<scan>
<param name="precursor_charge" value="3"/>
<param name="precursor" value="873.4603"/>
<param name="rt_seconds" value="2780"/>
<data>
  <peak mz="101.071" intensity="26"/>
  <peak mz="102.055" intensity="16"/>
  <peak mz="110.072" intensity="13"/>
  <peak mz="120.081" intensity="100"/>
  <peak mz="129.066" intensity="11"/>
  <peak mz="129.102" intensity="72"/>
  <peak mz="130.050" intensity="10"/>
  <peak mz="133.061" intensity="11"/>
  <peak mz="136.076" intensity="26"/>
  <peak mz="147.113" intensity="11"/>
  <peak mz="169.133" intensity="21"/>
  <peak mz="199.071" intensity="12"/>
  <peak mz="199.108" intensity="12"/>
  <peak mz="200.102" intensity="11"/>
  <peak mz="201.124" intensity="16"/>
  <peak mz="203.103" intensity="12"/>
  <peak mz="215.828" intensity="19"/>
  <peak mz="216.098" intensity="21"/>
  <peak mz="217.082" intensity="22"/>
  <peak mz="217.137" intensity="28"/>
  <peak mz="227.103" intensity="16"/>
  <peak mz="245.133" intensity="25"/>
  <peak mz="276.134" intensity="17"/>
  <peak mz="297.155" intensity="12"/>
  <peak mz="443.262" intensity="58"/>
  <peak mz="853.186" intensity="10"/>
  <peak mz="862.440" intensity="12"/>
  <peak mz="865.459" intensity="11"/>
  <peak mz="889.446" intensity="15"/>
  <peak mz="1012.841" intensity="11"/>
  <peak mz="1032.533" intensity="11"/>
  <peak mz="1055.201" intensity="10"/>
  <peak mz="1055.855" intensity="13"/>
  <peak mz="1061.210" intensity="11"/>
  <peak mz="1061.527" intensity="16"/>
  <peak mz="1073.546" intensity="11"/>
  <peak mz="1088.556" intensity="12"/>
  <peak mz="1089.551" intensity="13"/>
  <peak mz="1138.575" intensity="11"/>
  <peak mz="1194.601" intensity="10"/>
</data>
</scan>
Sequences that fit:
1. LMVEMEKKLEKGEAIDSMIPAQK, uncertain, 60%
Annotation: imm(Q) (101.071), imm(E) (102.055), y1-H2O (129.102), y1 (147.113), a2 (217.137), b2 (245.133), PAQ internal (297.155), y4 (443.262), b15²⁺ (865.459), y8 (889.446), b19²⁺ (1088.556)

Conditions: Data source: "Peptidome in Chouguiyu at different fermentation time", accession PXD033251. The sample originates from Siniperca chuatsi. The study profiles the peptidome of Chouguiyu, a traditional fermented mandarin fish, after 0, 4 and 8 days of fermentation, with three samples per time point. It aims to identify ACE inhibitory peptides, their precursor proteins, and the microbes whose proteases may form them. Sample details: material: fermented fish (Chouguiyu); treatment: spontaneous fermentation; time: 8 days fermentation; extract: peptide extract (0.01 M HCl, ethanol deproteinised). Enzyme field: none; sample not digested. Acquisition: HCD on Q Exactive HF.